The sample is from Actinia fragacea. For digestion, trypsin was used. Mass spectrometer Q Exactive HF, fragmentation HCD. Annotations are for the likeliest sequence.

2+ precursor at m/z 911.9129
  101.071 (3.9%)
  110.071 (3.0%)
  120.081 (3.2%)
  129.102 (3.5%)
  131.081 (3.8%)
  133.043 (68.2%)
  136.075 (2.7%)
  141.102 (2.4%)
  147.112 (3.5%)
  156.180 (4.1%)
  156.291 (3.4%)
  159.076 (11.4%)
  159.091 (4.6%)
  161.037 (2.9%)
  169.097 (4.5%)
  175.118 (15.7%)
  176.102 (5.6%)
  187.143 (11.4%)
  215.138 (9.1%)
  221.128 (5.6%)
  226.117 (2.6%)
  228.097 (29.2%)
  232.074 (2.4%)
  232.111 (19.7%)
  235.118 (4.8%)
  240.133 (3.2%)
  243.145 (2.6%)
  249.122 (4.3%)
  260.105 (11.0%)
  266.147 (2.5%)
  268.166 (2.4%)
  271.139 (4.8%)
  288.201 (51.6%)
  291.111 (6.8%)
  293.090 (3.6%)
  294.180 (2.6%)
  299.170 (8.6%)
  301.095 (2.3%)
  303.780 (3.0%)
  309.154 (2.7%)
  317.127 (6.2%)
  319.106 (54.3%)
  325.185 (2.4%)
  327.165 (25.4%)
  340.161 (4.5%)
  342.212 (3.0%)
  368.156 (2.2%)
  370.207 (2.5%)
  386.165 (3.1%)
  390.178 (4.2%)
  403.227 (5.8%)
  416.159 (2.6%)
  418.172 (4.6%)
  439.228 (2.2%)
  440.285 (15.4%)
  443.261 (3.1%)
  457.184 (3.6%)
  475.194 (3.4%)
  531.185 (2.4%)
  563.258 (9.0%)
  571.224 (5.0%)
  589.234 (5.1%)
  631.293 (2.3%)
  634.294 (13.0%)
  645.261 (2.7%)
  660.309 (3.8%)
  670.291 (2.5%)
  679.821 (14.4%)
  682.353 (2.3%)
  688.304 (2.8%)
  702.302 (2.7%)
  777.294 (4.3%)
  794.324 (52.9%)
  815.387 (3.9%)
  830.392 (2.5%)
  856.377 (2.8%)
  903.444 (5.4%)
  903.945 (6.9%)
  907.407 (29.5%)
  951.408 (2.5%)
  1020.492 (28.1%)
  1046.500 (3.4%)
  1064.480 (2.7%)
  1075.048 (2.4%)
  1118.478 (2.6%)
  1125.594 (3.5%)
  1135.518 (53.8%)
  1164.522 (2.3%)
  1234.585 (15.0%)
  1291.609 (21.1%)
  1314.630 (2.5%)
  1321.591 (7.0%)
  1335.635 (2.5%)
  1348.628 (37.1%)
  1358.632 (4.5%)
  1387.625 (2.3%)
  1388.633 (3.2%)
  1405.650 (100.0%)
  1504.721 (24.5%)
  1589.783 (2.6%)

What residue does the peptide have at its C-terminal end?
Arginine [R].

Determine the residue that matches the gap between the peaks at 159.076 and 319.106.
It works out to 160.030, which fits cysteine (C) with carbamidomethylation (residue mass 160.031).

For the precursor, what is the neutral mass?
It comes to 1821.811 Da, via (m/z − 1.00728) × 2.

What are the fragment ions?
| m/z | ion |
|---|---|
| 131.081 | a2 |
| 133.043 | immonium C(cam) |
| 159.076 | b2 |
| 175.118 | y1 |
| 271.139 | internal-GGGV |
| 288.201 | y2 |
| 291.111 | a3 |
| 301.095 | b3-H2O |
| 319.106 | b3 |
| 403.227 | y3 |
| 563.258 | y4 |
| 634.294 | y5 |
| 777.294 | y6-NH3 |
| 794.324 | y6 |
| 1504.721 | y14 |

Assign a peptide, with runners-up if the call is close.
SAC(cam)IGGGVDLVC(cam)AC(cam)DIR - fairly confident, 95%

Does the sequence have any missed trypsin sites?
No site was missed.